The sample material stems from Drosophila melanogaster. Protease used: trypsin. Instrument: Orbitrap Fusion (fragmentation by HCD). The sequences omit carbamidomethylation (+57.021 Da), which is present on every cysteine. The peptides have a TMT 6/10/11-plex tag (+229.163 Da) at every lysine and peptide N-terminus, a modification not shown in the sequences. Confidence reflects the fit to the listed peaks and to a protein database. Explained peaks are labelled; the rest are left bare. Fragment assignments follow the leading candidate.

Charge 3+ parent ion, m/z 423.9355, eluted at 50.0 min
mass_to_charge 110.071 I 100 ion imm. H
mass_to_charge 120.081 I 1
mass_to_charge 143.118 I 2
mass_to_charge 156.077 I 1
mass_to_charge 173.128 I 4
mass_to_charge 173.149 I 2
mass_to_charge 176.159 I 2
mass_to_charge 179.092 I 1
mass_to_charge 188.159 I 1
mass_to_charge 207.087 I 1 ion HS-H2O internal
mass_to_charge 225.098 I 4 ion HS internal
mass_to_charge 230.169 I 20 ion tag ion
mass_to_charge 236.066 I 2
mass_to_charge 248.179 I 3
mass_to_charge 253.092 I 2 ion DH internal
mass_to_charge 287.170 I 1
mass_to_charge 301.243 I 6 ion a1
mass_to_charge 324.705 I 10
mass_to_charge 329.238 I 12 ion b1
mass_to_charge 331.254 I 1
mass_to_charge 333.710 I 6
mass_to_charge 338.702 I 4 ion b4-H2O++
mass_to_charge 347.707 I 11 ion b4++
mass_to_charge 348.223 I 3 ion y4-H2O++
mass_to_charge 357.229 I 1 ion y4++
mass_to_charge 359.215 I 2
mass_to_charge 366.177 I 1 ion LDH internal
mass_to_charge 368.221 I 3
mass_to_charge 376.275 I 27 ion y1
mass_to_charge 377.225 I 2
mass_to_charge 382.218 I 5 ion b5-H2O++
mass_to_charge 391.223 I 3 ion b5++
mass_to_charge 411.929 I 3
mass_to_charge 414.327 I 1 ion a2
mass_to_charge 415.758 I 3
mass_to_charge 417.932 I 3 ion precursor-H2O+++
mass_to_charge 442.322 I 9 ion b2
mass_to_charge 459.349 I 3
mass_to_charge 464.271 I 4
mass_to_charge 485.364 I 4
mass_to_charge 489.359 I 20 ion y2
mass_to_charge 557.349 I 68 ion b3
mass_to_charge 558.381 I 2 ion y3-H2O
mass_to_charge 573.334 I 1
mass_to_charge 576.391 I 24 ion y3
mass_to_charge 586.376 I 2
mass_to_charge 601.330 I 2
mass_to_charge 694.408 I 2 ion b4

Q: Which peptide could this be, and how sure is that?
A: VLDHSLK
ID confidence: very high

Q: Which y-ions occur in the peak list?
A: y1, y2, y3 and y4.

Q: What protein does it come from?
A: Isoform A of Tropomyosin-1, isoforms 9A/A/B (Tm1, P06754-2), residues 195 to 201; number of other genes with the same peptide: 1.